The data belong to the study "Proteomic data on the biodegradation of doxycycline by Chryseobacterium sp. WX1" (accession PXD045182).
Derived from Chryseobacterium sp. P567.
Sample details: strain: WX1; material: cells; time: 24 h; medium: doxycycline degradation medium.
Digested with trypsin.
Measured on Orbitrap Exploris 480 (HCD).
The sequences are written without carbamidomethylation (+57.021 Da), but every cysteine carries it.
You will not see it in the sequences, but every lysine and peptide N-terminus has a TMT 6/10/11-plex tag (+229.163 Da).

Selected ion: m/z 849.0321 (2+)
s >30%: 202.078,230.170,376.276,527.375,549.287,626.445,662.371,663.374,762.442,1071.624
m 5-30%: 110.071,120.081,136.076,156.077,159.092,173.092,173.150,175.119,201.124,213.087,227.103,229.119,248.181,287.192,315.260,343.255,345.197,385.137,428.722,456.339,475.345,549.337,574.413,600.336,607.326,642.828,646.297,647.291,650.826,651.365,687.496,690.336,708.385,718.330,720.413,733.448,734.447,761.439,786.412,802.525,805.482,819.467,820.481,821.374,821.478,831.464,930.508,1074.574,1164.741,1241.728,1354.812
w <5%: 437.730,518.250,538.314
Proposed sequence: ILAVPGDDIVVK - firm
PTMs: only the fixed ones
Formula: C73[13C]8H139N15[15N]2O21
Calculated monoisotopic mass: 1696.0541 Da
Precursor error: -2.6 ppm
Matched intensity: 30%
Bond coverage: 9 of 11
Termini: one end was not made by the enzyme
Order not fixed by the main ion series: P5-D7
Explained peaks:
intact tag 230.170
y8 1071.624
b3 527.375
y1 376.276
b4 626.445
b1 343.255
b2 456.339
y2 475.345
a1 315.260
PGDD internal 385.137
y3 574.413
y11 1354.812
y5 802.525
y4 687.496
y10 1241.728